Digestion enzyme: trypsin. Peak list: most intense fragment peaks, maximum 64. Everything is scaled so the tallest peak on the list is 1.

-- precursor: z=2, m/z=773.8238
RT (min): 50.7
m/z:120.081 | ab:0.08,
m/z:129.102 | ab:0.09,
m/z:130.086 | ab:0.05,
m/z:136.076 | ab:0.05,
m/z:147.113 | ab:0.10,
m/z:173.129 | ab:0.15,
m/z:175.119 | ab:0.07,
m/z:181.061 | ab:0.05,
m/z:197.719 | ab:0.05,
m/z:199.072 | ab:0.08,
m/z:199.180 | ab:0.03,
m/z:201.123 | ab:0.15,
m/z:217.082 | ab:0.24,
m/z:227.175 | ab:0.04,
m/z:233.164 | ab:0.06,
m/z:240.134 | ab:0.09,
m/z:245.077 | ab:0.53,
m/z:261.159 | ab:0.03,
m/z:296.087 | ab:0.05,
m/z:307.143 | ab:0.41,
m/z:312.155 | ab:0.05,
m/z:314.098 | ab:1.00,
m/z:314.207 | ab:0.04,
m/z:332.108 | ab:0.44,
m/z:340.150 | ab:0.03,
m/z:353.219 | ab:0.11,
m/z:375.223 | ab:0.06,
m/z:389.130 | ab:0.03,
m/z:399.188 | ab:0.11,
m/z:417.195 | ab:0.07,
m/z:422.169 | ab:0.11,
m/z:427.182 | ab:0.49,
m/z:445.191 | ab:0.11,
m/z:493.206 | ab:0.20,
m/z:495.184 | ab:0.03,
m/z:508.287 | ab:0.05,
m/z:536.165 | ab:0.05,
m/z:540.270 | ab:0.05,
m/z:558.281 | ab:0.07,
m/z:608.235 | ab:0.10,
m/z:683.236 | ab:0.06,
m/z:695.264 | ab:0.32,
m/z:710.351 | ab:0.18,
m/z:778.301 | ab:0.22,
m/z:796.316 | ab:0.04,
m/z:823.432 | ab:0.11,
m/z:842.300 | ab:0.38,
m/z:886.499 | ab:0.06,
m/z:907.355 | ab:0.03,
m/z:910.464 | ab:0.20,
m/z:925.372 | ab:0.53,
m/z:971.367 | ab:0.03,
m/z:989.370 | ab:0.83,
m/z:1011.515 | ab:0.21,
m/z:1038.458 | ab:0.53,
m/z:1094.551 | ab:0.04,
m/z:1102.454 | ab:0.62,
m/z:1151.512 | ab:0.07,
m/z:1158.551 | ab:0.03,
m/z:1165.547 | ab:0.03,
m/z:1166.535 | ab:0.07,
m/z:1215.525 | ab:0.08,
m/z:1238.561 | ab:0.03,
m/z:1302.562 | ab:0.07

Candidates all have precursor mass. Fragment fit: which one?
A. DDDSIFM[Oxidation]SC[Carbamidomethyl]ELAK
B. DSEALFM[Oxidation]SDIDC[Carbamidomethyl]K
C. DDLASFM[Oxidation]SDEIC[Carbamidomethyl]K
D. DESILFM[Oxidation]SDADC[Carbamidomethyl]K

D, i.e. DESILFM[Oxidation]SDADC[Carbamidomethyl]K.

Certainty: 0.99
Peak identities:
y1	147.113
y2	307.143
y3	422.169
y4	493.206
y5	608.235
y6	695.264
y7	842.300
y8	989.370
y8++	495.184
y9	1102.454
y10	1215.525
y11	1302.562
b2	245.077
b3	332.108
b4	445.191
b5	558.281
y1-H2O	129.102
y1-NH3	130.086
y7-CH4SO	778.301
y8-CH4SO	925.372
y8-H2O	971.367
y9-CH4SO	1038.458
b3-H2O	314.098
b4-H2O	427.182
b5-H2O	540.270
a2	217.082
a4	417.195
internal-SI-CO	173.129
internal-IL-CO	199.180
internal-SI	201.123
internal-IL	227.175
internal-LF-CO	233.164
internal-LF	261.159
internal-SIL	314.207
imm. F	120.081
Apparently also in the isolation window: SGDEM[Oxidation]TSLSDYVAR (2+), giving y1 175.119, b4 389.130, y4 508.287, b5 536.165, y7 823.432, y8 910.464, y9 1011.515, y10 1158.551